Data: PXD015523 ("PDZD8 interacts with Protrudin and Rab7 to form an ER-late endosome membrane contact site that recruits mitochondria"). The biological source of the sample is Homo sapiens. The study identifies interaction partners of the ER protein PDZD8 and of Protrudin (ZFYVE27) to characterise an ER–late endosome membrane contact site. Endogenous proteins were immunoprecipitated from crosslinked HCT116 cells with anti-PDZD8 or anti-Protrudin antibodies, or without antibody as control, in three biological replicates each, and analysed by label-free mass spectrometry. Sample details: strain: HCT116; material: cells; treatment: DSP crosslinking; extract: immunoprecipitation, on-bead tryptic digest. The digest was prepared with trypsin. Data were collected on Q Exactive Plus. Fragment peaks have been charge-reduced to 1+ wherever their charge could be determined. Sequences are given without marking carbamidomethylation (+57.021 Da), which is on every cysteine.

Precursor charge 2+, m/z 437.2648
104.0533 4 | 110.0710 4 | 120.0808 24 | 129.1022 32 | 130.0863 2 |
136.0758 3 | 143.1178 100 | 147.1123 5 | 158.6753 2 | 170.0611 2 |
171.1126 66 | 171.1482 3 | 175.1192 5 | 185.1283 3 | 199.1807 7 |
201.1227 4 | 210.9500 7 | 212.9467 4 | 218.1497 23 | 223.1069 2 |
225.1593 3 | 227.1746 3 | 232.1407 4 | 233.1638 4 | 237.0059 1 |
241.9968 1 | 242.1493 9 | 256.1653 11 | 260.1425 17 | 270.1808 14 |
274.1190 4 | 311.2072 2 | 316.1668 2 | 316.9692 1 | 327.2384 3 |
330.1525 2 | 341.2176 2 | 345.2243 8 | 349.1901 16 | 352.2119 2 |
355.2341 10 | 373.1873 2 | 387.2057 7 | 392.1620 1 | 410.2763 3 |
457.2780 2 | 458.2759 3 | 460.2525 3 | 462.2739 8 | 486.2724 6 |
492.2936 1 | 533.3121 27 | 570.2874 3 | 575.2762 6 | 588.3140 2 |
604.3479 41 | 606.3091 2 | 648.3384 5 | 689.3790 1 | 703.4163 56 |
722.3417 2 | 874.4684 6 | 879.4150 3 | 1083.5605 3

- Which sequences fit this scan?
  AVVAALMKA 99%

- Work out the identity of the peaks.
  a2	143.12
b2	171.11
y7	703.42
y6	604.35
y5	533.31
y2	218.15
internal-MK	260.14
y3	349.19
b3	270.18
internal-AAL	256.17
internal-VAAL	355.23
internal-VAA	242.15
y4	462.27
internal-AALM	387.21
imm(M)	104.05
y2-NH3	201.12
internal-AL	185.13
b4	341.22
y7++	352.21
internal-ALM	316.17

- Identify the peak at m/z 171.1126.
  Assignment for m/z 171.1126: b2, i.e. the first 2 residues (AV), charge 1+.

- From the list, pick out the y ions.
  y2, y3, y4, y5, y6 and y7.

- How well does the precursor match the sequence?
  Referenced to the computed m/z of 437.2650, the error is -0.4 ppm.

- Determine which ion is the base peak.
  The annotation at m/z 143.1178 is a2, which stands for the first 2 residues (AV), charge 1+, minus CO.